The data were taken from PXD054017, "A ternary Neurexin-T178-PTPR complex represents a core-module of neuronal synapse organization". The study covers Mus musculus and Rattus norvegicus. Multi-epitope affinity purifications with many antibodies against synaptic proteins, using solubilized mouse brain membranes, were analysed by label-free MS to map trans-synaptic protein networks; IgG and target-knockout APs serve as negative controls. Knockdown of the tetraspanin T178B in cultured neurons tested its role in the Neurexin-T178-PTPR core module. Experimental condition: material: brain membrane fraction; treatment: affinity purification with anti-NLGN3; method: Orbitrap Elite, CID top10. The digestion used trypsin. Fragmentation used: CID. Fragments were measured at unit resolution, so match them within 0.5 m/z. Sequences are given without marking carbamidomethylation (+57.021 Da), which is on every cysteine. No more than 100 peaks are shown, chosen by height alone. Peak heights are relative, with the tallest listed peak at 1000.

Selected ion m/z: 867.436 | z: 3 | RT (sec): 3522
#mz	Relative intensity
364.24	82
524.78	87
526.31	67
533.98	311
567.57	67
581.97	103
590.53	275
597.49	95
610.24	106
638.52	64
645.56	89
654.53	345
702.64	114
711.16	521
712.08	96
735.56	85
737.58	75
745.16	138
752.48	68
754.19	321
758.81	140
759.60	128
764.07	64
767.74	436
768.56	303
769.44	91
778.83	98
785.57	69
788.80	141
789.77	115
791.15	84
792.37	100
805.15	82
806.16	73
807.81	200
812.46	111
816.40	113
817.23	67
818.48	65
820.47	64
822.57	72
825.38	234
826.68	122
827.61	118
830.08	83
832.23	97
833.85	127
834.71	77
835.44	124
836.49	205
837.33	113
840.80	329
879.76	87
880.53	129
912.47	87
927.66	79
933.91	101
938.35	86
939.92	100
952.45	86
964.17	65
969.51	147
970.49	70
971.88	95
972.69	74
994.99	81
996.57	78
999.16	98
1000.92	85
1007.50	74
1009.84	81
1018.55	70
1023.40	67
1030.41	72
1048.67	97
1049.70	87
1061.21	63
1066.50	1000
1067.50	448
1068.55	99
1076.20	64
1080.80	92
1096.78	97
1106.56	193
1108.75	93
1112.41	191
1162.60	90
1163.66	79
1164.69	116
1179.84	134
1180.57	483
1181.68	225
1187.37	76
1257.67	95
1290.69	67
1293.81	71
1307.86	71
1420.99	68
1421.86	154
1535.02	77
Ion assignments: 1066.50 (y11 or b9), 711.16 (b13^2+ or y6), 1180.57 (y12), 767.74 (y16^2+ or b14^2+), 654.53 (b12^2+), 533.98 (b9^2+ or y11^2+), 825.38 (y8), 1181.68 (y12 isotope), 1421.86 (y15), 969.51 (y10), 1179.84 (b10), 880.53 (b8), 816.40 (b15^2+), 610.24 (y5), 1048.67 (b9-H2O or y11-H2O), 645.56 (b12-H2O^2+), 912.47 (y9), 952.45 (y10-NH3), 364.24 (b3-H2O), 1307.86 (b12), 1293.81 (y13), 970.49 (y10 isotope), 1420.99 (b13), 1290.69 (b12-NH3)
Peptide call: QRPGQALEWIGAINPGSGGTGYNEK
Assignment confidence: very high
Close rivals: none
Chemical formula: C113H174N34O37
Intensity explained: 38%
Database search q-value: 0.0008
Observed mass: 2599.286 Da
Order taken from the database: Q1-E8, W9-I10, G11-A12, N14-P15, G18-T20, G21-K25